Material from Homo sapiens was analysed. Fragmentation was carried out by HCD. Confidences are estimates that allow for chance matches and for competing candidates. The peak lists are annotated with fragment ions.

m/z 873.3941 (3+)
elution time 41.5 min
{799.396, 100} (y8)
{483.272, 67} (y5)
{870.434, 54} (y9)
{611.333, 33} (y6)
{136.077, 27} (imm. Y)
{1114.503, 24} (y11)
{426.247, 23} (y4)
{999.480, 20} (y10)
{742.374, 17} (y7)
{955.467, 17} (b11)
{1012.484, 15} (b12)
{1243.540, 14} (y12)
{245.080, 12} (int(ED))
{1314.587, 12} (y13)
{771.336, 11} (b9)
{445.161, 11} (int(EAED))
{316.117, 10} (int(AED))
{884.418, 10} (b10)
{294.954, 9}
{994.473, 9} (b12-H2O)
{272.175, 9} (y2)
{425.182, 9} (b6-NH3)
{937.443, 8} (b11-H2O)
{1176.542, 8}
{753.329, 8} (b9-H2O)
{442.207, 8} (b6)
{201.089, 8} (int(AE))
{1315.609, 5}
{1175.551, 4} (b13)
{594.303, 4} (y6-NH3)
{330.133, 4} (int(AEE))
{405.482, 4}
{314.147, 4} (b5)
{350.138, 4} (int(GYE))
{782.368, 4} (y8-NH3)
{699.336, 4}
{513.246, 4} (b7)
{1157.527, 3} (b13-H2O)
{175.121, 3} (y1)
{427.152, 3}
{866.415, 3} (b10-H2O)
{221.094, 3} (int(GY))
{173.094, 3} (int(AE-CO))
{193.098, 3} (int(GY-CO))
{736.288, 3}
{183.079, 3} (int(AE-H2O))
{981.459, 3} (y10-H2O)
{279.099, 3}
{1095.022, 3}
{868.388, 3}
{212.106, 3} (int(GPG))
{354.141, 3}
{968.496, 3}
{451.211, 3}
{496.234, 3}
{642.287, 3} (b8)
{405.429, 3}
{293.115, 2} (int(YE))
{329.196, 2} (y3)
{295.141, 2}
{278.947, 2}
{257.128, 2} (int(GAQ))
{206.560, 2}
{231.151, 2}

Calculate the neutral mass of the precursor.
2617.160 Da, the result of (m/z minus 1.00728) times 3.

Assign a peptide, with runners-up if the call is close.
GGAGAQAEELAGYEAEDEAGMQGPGPR (prob. 99%)